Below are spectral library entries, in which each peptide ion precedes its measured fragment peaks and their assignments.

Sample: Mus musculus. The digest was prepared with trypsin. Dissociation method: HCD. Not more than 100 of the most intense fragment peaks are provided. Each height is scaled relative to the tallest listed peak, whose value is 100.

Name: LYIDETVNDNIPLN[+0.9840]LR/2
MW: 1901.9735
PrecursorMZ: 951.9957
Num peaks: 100
118.841 3
120.081 14
121.028 4
126.055 25
127.039 3
129.102 6
133.043 3
136.076 30 imm(Y)
138.055 98
144.066 8
147.113 4
157.134 3
159.077 4
167.034 4
168.065 44
174.055 7
175.119 21 y1
179.034 4
186.076 21
197.045 5
201.124 6 internal-TV
204.087 54
205.097 4
227.997 3
229.119 7 internal-ID
240.135 3
244.093 3
245.077 8 internal-DE
249.160 69 a2
277.155 61 b2
288.203 100 y2
290.087 9
312.156 4 internal-ETV-H2O
325.188 3 internal-NIP
328.114 9 internal-DET-H2O
330.166 3 internal-ETV
333.119 3
333.181 3
346.124 9 internal-DET
357.250 3
358.161 12 internal-IDE
366.139 17
385.220 3 y3-H2O
390.239 3 b3
392.181 9 internal-YID
403.230 13 y3
414.271 7
427.183 5
441.198 9
459.209 6 internal-IDET
459.261 3
505.266 7 b4
521.224 8 internal-YIDE
527.357 3
540.267 5
595.357 5
596.341 3 y5-NH3
604.262 5
612.383 42
613.366 66 y5
622.274 4
634.309 3 b5
680.337 3
687.387 5
703.331 7
717.346 7 b6-H2O
725.467 5
726.455 5 y6
735.357 4 b6
769.340 3
789.756 3
800.470 3
806.365 4
809.379 3
825.336 4
839.511 12
840.495 16 y7
884.366 3
915.500 6
920.917 3
929.916 5
937.478 3
954.536 12
955.522 10 y8
1052.538 7 y9-NH3
1058.581 3
1066.515 4
1069.466 3
1069.564 78 y9
1075.532 4
1148.947 3
1149.945 3
1160.509 3 b10-NH3
1168.632 31 y10
1269.681 33 y11
1380.707 4 y12-H2O
1398.722 13 y12
1496.728 4 y13-NH3
1513.749 31 y13
1626.836 15 y14
Assignment confidence: confident